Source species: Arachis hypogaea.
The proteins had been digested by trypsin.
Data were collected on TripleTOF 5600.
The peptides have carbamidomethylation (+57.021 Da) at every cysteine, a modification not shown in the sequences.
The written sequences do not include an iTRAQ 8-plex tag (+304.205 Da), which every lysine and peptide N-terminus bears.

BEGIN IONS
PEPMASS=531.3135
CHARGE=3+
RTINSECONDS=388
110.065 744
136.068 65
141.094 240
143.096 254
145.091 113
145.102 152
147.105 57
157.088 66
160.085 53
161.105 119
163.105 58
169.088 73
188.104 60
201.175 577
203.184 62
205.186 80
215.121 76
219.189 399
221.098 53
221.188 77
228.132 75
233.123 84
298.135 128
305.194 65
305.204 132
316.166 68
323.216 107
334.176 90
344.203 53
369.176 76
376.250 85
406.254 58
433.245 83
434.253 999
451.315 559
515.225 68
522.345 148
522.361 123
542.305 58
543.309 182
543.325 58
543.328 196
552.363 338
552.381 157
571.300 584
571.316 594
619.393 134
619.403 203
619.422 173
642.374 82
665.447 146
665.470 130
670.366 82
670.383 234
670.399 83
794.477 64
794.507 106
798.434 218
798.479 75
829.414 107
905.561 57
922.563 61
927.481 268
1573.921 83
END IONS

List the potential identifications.
#1 EHVQELTK (99%)

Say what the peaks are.
406.254 a1, 434.253 b1, 451.315 y1, 543.325 a2, 552.363 y2, 571.316 b2, 665.447 y3, 670.383 b3, 794.507 y4, 798.434 b4, 922.563 y5, 927.481 b5

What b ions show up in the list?
b1, b2, b3, b4 and b5.

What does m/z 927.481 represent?
m/z 927.481 is identified as b5, representing the first 5 residues (EHVQE), charge 1+.

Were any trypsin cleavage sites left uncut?
No.

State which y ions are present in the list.
y1, y2, y3, y4 and y5.